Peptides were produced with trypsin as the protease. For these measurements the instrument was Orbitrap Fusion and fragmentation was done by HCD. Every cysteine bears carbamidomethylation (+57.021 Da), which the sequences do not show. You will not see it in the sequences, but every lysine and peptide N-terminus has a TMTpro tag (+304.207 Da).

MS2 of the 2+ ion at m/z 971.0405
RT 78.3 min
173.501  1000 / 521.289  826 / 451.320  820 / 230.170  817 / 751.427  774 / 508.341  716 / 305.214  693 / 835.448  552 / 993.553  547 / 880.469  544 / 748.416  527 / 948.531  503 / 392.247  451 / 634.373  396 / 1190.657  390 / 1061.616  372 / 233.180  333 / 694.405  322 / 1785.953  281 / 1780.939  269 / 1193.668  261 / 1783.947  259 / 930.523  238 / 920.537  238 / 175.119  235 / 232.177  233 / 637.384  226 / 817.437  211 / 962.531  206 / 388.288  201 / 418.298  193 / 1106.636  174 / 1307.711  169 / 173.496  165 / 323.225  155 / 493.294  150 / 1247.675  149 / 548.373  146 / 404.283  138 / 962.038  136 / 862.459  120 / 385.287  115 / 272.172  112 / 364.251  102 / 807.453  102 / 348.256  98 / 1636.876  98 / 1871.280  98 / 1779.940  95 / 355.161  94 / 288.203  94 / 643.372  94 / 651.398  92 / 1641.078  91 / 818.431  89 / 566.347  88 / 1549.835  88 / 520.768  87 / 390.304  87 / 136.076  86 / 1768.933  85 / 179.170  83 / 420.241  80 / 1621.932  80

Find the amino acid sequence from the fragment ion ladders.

The precursor at m/z 971.0405 with charge 2+ has a neutral mass of 1940.066 Da.

y ladder (C-terminus first), start = water + proton (19.018):
y1 451.320: +432.302 = K(+304.21)
y2 508.341: +57.021 = G
y3 637.384: +129.043 = E
y4 694.405: +57.021 = G
y5 751.427: +57.022 = G
y6 880.469: +129.042 = E
y7 993.553: +113.084 = L/I
y8 1106.636: +113.083 = L/I
y9 1193.668: +87.032 = S
y10 1307.711: +114.043 = N
y12 1549.835: +242.124 = a gap consistent with E + L/I
What is left from the last y ion to MH+: 391.24 = S with the terminal +304.21

b series read N-terminus first; origin at a proton (1.007):
b1 392.247: +391.240 = S with the terminal +304.21
b2 521.289: +129.042 = E
b3 634.373: +113.084 = L/I
b4 748.416: +114.043 = N
b5 835.448: +87.032 = S
b6 948.531: +113.083 = L/I
b7 1061.616: +113.085 = L/I
b8 1190.657: +129.041 = E
b9 1247.675: +57.018 = G

The spectrum matches SELNSLLEGGEGK, whose calculated mass is 1940.071 Da. The mass differences alone cannot distinguish L from I.

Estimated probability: 0.99
Ion assignments:
m/z 521.29: b2
m/z 451.32: y1
m/z 751.43: y5
m/z 508.34: y2
m/z 305.21: tag ion
m/z 835.45: b5
m/z 993.55: y7
m/z 880.47: y6
m/z 748.42: b4
m/z 948.53: b6
m/z 392.25: b1
m/z 634.37: b3
m/z 1190.66: b8
m/z 1061.62: b7
m/z 694.41: y4
m/z 1193.67: y9
m/z 930.52: b6-H2O
m/z 920.54: a6
m/z 637.38: y3
m/z 817.44: b5-H2O
m/z 962.53: precursor-NH3++
m/z 1106.64: y8
m/z 1307.71: y10
m/z 493.29: a2
m/z 1247.68: b9
m/z 962.04: precursor-H2O++
m/z 862.46: y6-H2O
m/z 364.25: a1
m/z 807.45: a5
m/z 1549.84: y12